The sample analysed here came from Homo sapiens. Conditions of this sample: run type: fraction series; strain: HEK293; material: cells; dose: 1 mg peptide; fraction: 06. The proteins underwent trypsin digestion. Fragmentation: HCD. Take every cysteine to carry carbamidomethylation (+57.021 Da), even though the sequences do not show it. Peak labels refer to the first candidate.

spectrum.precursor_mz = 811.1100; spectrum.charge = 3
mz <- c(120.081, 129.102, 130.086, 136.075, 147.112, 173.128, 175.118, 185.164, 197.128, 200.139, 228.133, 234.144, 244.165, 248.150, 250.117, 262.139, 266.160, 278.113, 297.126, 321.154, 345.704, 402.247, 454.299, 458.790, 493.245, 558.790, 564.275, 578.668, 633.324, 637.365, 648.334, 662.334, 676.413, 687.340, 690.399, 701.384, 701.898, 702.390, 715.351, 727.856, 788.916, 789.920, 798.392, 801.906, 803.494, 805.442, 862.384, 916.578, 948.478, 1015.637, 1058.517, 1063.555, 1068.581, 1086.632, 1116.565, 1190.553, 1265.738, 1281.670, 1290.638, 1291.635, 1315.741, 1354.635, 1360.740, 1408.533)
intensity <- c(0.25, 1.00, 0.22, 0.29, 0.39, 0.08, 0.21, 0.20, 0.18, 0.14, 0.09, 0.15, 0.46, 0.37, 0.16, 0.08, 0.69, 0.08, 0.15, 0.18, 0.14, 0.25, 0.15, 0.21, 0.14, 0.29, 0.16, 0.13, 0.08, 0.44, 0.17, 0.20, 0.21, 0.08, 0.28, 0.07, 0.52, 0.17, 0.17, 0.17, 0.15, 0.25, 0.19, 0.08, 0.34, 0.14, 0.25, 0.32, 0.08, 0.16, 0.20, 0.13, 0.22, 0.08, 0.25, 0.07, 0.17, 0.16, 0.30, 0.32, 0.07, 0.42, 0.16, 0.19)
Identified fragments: y1 (147.112), y2 (262.139), y5 (637.365), y8 (948.478), y10 (1116.565), y10^2 (558.790), b6 (690.399), b6^2 (345.704), b7 (803.494), b7^2 (402.247), b8 (916.578), b8^2 (458.790), b9 (1015.637), b12 (1315.741), y1-H2O (129.102), y1-NH3 (130.086), p-NH3^3 (805.442), Y immonium (136.075)
Call: RPHLSVILVGENPASHSYVLN(+0.98)K
Match probability: 90%
Formula: C109H175N31O32 | Error: +2.6 ppm | Bond coverage: 9 of 21 | Protein's organism: Homo sapiens | Residues the ladder does not order: R1-V6, G10-N12, P13-A14, S15-S17, Y18-L20